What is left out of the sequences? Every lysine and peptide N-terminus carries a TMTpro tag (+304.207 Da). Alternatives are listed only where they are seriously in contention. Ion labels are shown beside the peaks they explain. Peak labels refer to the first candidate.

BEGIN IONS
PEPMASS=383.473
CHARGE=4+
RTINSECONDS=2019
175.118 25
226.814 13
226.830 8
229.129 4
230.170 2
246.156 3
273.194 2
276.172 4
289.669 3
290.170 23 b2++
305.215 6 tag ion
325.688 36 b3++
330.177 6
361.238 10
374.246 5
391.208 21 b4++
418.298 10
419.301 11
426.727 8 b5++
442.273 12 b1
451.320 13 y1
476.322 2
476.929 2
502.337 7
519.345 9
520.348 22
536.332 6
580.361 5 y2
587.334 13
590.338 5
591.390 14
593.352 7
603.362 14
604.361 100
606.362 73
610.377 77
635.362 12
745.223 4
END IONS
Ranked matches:
1. HHAMAVEK	0.99
Modified residues: only the fixed ones
Monoisotopic mass: 1529.8634 Da
Cleavages seen: 7 of 7
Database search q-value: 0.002
Protein: Shikimate synthase (aroK, Q6MHP6)
Measured neutral mass: 1529.863 Da
Stretches of unproven order: none

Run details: The analysed material came from Bdellovibrio bacteriovorus HD100. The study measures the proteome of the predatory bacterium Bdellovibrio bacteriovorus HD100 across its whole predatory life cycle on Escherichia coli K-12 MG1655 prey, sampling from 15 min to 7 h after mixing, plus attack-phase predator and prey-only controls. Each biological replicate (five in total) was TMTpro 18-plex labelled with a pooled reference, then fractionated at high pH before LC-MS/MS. Sample conditions: strain: HD100 and K-12 MG1655; material: cell pellet; genotype: wild type; medium: Ca/HEPES buffer. The sample was digested using trypsin. MS instrument: Orbitrap Fusion Lumos.